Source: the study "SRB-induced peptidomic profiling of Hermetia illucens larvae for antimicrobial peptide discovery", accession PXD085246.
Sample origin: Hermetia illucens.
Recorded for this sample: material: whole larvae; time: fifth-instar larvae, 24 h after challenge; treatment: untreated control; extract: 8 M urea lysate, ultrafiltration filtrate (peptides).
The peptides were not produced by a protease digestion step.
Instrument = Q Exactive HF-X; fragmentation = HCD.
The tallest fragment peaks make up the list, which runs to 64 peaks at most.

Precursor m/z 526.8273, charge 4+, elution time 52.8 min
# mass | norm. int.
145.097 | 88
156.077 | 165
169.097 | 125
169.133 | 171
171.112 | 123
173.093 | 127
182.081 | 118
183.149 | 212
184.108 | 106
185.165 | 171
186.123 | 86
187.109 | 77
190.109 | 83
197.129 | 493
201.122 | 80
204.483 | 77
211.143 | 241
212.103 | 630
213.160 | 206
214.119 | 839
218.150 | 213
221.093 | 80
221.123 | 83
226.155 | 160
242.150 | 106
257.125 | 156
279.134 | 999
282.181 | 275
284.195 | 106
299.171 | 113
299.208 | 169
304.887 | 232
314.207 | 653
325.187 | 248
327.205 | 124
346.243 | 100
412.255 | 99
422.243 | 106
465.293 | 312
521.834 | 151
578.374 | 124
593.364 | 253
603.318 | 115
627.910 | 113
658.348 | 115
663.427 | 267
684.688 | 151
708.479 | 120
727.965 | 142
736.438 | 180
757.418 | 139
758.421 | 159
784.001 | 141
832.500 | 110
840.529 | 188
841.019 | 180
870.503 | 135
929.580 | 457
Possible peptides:
1. GGVLPNIQAVLLPKKTEKKA (99%)
Mods: none
Elemental formula: C96H170N26O26
Theoretical neutral mass: 2103.2780 Da
Share of listed intensity explained: 36%
Cleavages seen: 11 of 19
Neutral mass: 2103.280 Da
Stretches of unproven order: G1-V3, I7-Q8, P13-E17, K19-A20
Fragment ions:
- 218.150: y2
- 346.243: y3
- 929.580: y8
- 465.293: y8++
- 521.834: y9++
- 578.374: y10++
- 627.910: y11++
- 663.427: y12++
- 784.001: y14++
- 841.019: y15++
- 593.364: y16+++
- 214.119: b3
- 327.205: b4
- 201.122: y2-NH3
- 832.500: y15-NH3++
- 186.123: a3
- 299.208: a4
- 284.195: int. AVL
- 299.171: int. QAV
- 325.187: int. LPN
- 412.255: int. IQAV